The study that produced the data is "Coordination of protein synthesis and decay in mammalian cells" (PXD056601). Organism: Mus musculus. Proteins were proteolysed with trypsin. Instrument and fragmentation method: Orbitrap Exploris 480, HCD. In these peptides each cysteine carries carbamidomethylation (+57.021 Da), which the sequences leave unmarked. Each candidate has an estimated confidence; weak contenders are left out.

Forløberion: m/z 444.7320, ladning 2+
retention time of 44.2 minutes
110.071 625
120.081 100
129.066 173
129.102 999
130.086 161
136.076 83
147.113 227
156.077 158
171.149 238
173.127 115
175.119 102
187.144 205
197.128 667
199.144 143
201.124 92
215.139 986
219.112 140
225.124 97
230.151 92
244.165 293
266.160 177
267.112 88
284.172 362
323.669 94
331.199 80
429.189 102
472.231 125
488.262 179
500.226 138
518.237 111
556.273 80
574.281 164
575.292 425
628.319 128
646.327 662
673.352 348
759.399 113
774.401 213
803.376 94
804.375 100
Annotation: 129.102 (y1-H2O), 215.139 (a2), 646.327 (y6), 110.071 (imm(H)), 575.292 (y5), 284.172 (y2), 147.113 (y1), 488.262 (y4), 266.160 (y2-H2O), 130.086 (y1-NH3), 628.319 (y6-H2O), 429.189 (internal-SGFH), 120.081 (imm(F)), 225.124 (b2-H2O), 323.669 (y6++)
Peptide candidates:
#1 EIASGFHK (very high, 99%)
Modifications: none
Calculated mass: 887.4501 Da
Mass error: -0.8 ppm
Intensity explained: 56%
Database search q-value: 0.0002
Protein match: Membrane-bound acylglycerophosphatidylinositol O-acyltransferase MBOAT7 (Mboat7, Q8CHK3)
Residues: 129-136
Species: Mus musculus
Measured neutral mass: 887.449 Da
Stretches of unproven order: E1-I2, G5-F6